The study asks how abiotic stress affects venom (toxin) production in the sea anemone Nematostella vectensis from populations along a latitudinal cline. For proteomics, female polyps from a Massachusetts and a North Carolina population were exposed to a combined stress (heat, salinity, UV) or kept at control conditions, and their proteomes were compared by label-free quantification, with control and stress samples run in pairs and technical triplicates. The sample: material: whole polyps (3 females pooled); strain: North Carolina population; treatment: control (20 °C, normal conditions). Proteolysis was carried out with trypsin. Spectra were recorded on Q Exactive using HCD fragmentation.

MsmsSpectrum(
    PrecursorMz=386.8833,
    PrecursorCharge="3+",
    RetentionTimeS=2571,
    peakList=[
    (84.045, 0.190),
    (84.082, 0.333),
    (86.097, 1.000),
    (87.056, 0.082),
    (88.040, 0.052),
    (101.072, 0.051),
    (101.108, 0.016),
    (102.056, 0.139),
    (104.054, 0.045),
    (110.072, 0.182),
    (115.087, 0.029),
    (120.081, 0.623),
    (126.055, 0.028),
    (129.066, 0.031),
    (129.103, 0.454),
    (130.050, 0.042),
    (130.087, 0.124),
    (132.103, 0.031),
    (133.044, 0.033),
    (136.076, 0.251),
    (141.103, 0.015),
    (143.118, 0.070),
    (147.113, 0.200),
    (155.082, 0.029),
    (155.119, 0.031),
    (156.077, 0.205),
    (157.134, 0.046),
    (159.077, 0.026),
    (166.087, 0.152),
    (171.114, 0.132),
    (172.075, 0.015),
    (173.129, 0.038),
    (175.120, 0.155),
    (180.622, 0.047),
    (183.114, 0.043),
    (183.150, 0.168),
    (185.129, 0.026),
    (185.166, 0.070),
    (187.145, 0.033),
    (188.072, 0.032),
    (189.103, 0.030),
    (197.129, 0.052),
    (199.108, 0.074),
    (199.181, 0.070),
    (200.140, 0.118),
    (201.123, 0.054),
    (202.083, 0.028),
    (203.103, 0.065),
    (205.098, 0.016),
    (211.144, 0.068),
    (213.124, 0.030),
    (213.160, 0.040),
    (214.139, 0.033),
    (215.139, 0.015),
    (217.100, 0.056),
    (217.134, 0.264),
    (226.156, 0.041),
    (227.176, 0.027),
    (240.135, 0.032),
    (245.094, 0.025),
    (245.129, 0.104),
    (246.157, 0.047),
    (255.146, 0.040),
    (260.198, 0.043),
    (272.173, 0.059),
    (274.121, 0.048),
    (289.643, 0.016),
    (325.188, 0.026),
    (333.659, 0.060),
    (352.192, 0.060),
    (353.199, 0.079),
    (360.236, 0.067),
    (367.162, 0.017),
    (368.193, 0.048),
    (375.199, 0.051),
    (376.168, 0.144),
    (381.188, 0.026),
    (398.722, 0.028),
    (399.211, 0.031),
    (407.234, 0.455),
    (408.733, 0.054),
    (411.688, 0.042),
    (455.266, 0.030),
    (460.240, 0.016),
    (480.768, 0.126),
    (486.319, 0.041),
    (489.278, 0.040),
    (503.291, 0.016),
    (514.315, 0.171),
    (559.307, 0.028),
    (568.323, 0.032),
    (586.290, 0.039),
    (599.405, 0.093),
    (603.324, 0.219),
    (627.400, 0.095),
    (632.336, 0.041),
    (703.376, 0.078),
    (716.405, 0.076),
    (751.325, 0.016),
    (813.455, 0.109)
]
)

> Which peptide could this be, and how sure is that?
{"TPFPINEGKR": "99%"}

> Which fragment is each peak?
m/z 84.045: Imm-E-H2O
m/z 84.082: Imm-K-NH3
m/z 86.097: Imm-L/I
m/z 87.056: Imm-N
m/z 101.108: Imm-K
m/z 102.056: Imm-E
m/z 120.081: Imm-F
m/z 171.114: a2
m/z 175.120: y1
m/z 180.622: y3(2+)
m/z 199.108: b2
m/z 325.188: int PIN
m/z 353.199: y9(3+)
m/z 360.236: y3
m/z 398.722: y7-NH3(2+)
m/z 407.234: y7(2+)
m/z 455.266: int PFPI
m/z 480.768: y8(2+)
m/z 489.278: y4
m/z 586.290: y5-NH3
m/z 603.324: y5
m/z 716.405: y6
m/z 813.455: y7